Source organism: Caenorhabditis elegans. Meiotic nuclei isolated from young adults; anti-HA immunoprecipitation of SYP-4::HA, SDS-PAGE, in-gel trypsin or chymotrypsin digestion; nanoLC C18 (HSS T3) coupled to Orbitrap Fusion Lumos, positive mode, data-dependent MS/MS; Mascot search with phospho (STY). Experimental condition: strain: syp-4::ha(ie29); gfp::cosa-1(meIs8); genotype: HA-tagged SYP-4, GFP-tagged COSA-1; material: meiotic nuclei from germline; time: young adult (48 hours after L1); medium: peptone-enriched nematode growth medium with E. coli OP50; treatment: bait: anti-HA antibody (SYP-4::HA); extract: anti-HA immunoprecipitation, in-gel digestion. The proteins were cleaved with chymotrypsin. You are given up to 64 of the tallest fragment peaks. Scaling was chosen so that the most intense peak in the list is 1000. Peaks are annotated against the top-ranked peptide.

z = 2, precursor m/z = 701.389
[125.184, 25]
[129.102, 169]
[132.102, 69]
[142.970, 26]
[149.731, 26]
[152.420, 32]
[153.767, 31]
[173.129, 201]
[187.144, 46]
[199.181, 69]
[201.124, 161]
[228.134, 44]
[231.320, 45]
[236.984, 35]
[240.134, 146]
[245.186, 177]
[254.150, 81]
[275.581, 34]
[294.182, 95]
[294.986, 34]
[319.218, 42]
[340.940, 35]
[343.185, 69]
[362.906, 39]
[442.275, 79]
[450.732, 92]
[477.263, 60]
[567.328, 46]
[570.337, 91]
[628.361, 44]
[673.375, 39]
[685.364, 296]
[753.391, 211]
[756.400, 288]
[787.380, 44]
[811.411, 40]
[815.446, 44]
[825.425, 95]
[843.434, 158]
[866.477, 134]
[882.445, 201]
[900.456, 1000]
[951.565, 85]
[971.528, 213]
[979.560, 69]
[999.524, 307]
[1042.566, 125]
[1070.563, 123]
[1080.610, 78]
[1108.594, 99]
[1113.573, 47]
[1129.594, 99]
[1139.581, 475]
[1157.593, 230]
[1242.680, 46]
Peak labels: 132.102 y1 +L | 245.186 y2 +L | 442.275 b4 | 570.337 b5 +Q | 685.364 b6 +D | 756.400 b7 +A | 843.434 b8 +S | 900.456 b9 +G | 450.732 b9++ | 999.524 b10 +V | 1070.563 b11 +A | 1157.593 b12 +S | 628.361 y7-H2O | 825.425 b8-H2O | 882.445 b9-H2O | 1139.581 b12-H2O | 971.528 a10 | 1042.566 a11 | 1129.594 a12 | 173.129 SL-CO internal | 201.124 SL internal | 228.134 GVA internal
Ranked matches:
1. RTALQDASGVASLL (99%)
Chemical formula: C59H104N18O21; Theoretical neutral mass: 1400.7623 Da; Species: Caenorhabditis elegans; Neutral mass: 1400.763 Da; Residues whose order the peaks leave open: R1-L4